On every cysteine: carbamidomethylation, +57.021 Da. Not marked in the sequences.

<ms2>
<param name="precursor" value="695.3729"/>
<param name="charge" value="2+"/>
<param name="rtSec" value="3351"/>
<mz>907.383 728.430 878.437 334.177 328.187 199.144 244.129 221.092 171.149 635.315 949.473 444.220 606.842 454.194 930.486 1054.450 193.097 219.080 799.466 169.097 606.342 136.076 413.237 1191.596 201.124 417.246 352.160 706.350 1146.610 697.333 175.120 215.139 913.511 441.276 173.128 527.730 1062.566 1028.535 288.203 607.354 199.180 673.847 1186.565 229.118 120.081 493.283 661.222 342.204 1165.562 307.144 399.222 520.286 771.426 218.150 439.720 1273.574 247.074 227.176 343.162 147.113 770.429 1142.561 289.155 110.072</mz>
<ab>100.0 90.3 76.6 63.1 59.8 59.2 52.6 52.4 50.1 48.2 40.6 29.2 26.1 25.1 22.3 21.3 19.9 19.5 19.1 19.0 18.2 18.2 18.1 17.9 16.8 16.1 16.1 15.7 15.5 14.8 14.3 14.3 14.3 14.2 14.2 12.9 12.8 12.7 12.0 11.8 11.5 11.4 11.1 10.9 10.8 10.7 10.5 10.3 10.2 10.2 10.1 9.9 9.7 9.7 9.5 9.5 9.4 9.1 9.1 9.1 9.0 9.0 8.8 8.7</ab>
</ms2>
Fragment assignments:
m/z 244.129: y2 +PQ
m/z 878.437: y8
m/z 439.720: y8^2
m/z 949.473: y9 +A
m/z 1062.566: y10 +I
m/z 1191.596: y11 +E
m/z 199.144: b2 +VV
m/z 328.187: b3 +E
m/z 441.276: b4 +I
m/z 1146.610: b11
m/z 171.149: a2
m/z 342.204: internal-VEI
m/z 413.237: internal-VEIA
m/z 520.286: internal-PATHL
m/z 635.315: internal-PATHLD
m/z 110.072: imm. H
Candidates, best first: {"VVEIAPATHLDPQ": "75%", "other": "25%"}
Neutral mass: 1388.731 Da

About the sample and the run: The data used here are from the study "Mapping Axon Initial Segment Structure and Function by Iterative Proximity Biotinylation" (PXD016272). Species of origin: Rattus norvegicus. Experimental condition: strain: Sprague-Dawley; material: primary hippocampal neurons; extract: streptavidin pull-down of biotinylated proteins. Protein digestion was performed with trypsin. The technique used to fragment the peptides was HCD.